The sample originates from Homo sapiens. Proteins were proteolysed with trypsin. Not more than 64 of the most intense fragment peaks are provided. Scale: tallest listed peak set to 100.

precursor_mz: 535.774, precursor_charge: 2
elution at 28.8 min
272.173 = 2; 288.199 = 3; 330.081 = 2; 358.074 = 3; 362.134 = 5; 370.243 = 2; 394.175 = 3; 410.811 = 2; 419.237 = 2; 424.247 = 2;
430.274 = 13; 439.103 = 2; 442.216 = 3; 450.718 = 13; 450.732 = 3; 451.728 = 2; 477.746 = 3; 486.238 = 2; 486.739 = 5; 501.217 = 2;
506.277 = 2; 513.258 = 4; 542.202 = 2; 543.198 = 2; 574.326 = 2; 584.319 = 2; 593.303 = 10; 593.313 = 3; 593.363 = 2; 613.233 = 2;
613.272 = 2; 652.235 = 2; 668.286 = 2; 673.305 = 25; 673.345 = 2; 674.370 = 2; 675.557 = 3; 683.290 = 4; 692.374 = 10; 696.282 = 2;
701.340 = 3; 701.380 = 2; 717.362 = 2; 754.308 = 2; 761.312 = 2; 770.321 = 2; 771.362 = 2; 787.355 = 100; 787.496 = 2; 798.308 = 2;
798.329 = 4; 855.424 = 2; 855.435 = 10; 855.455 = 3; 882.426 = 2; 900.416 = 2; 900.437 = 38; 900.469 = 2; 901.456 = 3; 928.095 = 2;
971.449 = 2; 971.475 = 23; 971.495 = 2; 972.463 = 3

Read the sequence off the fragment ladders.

The neutral mass of the precursor (m/z 535.774, 2+) is 1069.533 Da.

Here is the y series, read from the C-terminus and starting from water plus a proton (19.018):
y2 288.199: +269.181 = a mass that would fit L/I + R
y4 430.274: +142.075 = a mass that would fit A + A
y5 673.305: +243.031 = Y(+79.97)
y6 787.355: +114.050 = N
y7 900.437: +113.082 = L/I
y8 971.475: +71.038 = A
Taking the last y ion from MH+ leaves 99.07 = V

These singly charged ions give only part of the sequence: VALNY[Phospho][142.075 Da][269.181 Da]. L stands for leucine or isoleucine, which have the same mass.

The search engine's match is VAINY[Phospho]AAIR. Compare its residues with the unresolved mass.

142.075: AA, 142.074 by calculation
269.181: IR, 269.185 by calculation
Peptide mass: 1069.532 Da (calculated).

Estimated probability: 0.99
Fragment assignments:
* 288.199 = y2
* 430.274 = y4
* 673.305 = y5
* 787.355 = y6
* 394.175 = y6++
* 900.437 = y7
* 450.718 = y7++
* 971.475 = y8
* 486.238 = y8++
* 770.321 = y6-NH3
* 442.216 = y7-NH3++
* 542.202 = int. AINY[Phospho]